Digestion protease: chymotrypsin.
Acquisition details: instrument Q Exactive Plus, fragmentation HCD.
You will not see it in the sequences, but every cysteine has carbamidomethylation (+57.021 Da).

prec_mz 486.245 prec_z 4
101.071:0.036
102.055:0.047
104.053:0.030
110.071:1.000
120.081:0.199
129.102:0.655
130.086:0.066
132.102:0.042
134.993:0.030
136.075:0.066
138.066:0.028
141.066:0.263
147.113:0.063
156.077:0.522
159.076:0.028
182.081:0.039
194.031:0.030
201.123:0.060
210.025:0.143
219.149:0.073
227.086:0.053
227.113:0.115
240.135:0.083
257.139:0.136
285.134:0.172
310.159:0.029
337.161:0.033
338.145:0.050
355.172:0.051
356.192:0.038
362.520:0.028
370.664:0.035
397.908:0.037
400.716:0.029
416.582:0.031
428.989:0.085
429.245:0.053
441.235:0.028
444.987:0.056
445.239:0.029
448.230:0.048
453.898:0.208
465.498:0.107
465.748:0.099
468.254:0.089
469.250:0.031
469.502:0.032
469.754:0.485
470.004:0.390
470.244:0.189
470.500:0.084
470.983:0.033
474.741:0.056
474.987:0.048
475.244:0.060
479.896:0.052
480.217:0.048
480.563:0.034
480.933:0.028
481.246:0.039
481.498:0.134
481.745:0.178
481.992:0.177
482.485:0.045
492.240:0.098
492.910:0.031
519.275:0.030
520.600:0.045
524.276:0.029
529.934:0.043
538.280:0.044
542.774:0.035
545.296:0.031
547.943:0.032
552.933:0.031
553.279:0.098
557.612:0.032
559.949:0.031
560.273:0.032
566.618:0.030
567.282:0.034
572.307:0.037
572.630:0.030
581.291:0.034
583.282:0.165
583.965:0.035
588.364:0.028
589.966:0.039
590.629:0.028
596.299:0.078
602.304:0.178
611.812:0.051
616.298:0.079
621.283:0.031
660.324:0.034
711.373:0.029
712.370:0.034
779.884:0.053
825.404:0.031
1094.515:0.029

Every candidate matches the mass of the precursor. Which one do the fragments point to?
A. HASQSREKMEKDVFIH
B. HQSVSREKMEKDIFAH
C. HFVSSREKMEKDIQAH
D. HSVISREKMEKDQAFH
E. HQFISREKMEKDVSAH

C, i.e. HFVSSREKMEKDIQAH.

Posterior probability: 99%
Marked peaks: 110.07 -> immonium H; 156.08 -> y1; 453.90 -> b11^3; 120.08 -> immonium F; 481.75 -> precursor-H2O^4; 602.30 -> y15^3; 481.99 -> precursor-NH3^4; 285.13 -> b2; 583.28 -> y5; 257.14 -> a2; 227.11 -> y2; 553.28 -> y14^3; 492.24 -> b12^3; 468.25 -> y4; 616.30 -> b10^2; 596.30 -> b15^3; 779.88 -> y13^2; 355.17 -> y3; 338.15 -> y3-NH3; 102.06 -> immonium E; 529.93 -> b13^3; 356.19 -> y6^2; 101.07 -> immonium Q; 542.77 -> b9-H2O^2; 337.16 -> y3-H2O; 825.40 -> b7-H2O; 104.05 -> immonium M; 711.37 -> y6; 138.07 -> y1-H2O